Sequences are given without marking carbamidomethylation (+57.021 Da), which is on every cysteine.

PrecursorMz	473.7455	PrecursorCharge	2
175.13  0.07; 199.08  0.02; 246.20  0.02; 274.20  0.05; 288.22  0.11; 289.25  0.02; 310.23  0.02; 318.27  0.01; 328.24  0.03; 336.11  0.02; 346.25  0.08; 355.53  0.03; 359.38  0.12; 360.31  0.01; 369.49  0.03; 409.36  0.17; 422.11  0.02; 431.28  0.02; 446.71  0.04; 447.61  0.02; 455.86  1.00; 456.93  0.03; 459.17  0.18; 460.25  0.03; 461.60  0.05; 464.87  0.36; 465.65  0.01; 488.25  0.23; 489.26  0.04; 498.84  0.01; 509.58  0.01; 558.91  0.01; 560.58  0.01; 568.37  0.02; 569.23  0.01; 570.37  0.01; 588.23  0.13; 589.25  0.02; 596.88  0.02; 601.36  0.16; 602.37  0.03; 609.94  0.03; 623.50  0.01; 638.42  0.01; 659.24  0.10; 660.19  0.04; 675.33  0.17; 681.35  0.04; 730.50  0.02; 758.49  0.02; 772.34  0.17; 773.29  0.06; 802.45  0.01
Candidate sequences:
  (ac)-SSELEALR	0.99
Monoisotopic mass: 945.4767 Da
Mass error: -0.3 ppm
Intensity explained: 54%
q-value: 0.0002
From protein: Guanine nucleotide-binding protein subunit beta (CGI_10019080, K1PWZ3)
Protein positions: 2-9
Protein's organism: Magallana gigas
Observed mass: 945.476 Da
Residues the ladder does not order: S2-E3
Assignments:
- 175.13: y1
- 288.22: y2
- 359.38: y3
- 488.25: y4
- 601.36: y5
- 409.36: y7++
- 346.25: b3
- 459.17: b4
- 588.23: b5
- 659.24: b6
- 772.34: b7
- 328.24: b3-H2O
- 464.87: precursor-H2O++
- 360.31: y3 isotope
- 460.25: b4 isotope
- 489.26: y4 isotope
- 589.25: b5 isotope
- 602.37: y5 isotope
- 660.19: b6 isotope
- 773.29: b7 isotope

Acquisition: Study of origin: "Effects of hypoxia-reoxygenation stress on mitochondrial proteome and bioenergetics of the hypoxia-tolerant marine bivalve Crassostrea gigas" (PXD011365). The biological material was derived from Magallana gigas. The digest was prepared with trypsin. Fragment tolerance: 0.5 m/z.